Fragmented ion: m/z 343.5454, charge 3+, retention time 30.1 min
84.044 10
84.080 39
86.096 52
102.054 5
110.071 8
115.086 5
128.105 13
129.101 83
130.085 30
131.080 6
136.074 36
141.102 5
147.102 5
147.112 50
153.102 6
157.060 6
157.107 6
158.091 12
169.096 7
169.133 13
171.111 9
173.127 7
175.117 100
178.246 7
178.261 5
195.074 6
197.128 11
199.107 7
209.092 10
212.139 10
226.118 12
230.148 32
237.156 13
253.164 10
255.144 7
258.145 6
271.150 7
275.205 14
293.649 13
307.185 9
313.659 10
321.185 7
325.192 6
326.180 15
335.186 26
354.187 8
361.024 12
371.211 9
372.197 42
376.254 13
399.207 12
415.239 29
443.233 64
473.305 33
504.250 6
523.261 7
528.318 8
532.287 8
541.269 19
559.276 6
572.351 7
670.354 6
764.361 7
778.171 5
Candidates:
1) RNTAIPTKK: 0.99
Modifications: none; Calculated monoisotopic mass: 1027.6138 Da; Error: +0.5 ppm; Neutral mass: 1027.614 Da; Order not fixed by the main ion series: R1-N2
Peak assignments: 129.101 -> y1-H2O, 443.233 -> b4, 86.096 -> imm(L/I), 147.112 -> y1, 372.197 -> b3, 84.080 -> imm(K-NH3), 473.305 -> y4, 130.085 -> y1-NH3, 415.239 -> a4, 275.205 -> y2, 376.254 -> y3, 237.156 -> y4²⁺, 354.187 -> b3-H2O, 271.150 -> b2

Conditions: Sample conditions: organism: Saccharomyces cerevisiae. Digestion: trypsin. Tandem mass spectra were obtained by HCD.